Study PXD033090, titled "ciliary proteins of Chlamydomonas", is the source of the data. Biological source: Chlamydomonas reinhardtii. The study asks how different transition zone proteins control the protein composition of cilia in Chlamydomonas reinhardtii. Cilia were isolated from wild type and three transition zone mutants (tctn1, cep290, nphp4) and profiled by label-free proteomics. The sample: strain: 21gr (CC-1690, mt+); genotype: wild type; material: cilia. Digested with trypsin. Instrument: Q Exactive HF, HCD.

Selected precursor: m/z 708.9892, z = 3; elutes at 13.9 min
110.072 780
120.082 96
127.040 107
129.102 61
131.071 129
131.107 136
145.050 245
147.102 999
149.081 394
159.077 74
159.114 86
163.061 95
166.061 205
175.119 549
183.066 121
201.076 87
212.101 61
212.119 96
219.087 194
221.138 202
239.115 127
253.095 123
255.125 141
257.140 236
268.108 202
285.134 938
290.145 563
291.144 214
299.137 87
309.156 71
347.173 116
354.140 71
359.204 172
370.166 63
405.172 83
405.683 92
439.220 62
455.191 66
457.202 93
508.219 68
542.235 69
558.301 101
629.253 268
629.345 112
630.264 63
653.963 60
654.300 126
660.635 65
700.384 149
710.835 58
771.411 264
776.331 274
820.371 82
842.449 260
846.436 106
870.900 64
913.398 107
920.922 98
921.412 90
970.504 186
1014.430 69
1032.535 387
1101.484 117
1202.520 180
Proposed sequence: FHTTHDAITSTHFSHDDR
Match confidence: 0.99
Other possibilities: none in contention
PTMs: none; Calculated mass: 2123.9409 Da; Precursor mass error: +2.3 ppm; Explained intensity: 43%; From protein: Ion transport domain-containing protein (CHLRE_10g434600v5, A0A2K3DA34); Observed mass: 2123.946 Da
Peak assignments:
110.072 780 H immonium
120.082 96 F immonium
127.040 107 unassigned
129.102 61 unassigned
131.071 129 unassigned
131.107 136 unassigned
145.050 245 unassigned
147.102 999 unassigned
149.081 394 unassigned
159.077 74 unassigned
159.114 86 unassigned
163.061 95 unassigned
166.061 205 unassigned
175.119 549 y1+
183.066 121 unassigned
201.076 87 unassigned
212.101 61 unassigned
212.119 96 unassigned
219.087 194 unassigned
221.138 202 unassigned
239.115 127 internal HT
253.095 123 internal HD
255.125 141 unassigned
257.140 236 a2+
268.108 202 unassigned
285.134 938 b2+
290.145 563 y2+
291.144 214 unassigned
299.137 87 unassigned
309.156 71 unassigned
347.173 116 unassigned
354.140 71 internal THD
359.204 172 unassigned
370.166 63 b6++
405.172 83 y3+
405.683 92 b7++
439.220 62 unassigned
455.191 66 internal TTHD
457.202 93 y7++
508.219 68 unassigned
542.235 69 y4+
558.301 101 unassigned
629.253 268 y5+
629.345 112 unassigned
630.264 63 unassigned
653.963 60 unassigned
654.300 126 unassigned
660.635 65 unassigned
700.384 149 unassigned
710.835 58 unassigned
771.411 264 unassigned
776.331 274 y6+
820.371 82 unassigned
842.449 260 unassigned
846.436 106 unassigned
870.900 64 unassigned
913.398 107 y7+
920.922 98 y16++
921.412 90 unassigned
970.504 186 unassigned
1014.430 69 y8+
1032.535 387 unassigned
1101.484 117 y9+
1202.520 180 y10+